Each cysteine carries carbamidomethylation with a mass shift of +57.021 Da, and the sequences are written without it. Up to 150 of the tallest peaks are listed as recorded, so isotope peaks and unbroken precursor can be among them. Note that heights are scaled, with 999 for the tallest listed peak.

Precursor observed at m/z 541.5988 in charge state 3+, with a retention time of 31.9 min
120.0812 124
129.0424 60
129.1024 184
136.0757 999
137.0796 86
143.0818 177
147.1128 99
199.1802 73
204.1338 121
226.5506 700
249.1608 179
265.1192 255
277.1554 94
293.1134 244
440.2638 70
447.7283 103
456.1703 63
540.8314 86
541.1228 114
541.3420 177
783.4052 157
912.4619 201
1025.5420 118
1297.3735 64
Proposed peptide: AAYEYLESQQHVGK
Assignment confidence: 99%
Other contenders: none close
Modified residues: none | Chemical formula: C72H107N19O24 | Calculated monoisotopic mass: 1621.7736 Da | Mass error: +0.6 ppm | Intensity explained: 68% | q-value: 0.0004 | Observed mass: 1621.775 Da | Order not shown by the fragments: Y3-Y5, S8-Q10, H11-V12
Fragment annotation:
- 129.1024: y1-H2O
- 136.0757: Imm-Y
- 137.0796: Imm-Y isotope
- 143.0818: b2
- 147.1128: y1
- 204.1338: y2
- 249.1608: YL-CO internal
- 265.1192: YE-CO internal
- 277.1554: YL internal
- 293.1134: YE internal
- 440.2638: y4
- 447.7283: y8-H2O^2
- 783.4052: y7
- 912.4619: y8
- 1025.5420: y9

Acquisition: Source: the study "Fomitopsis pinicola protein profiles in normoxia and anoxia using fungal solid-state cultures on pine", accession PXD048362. The sample comes from Fomitopsis pinicola. Cleavage enzyme: trypsin. Instrument | Orbitrap Exploris 480.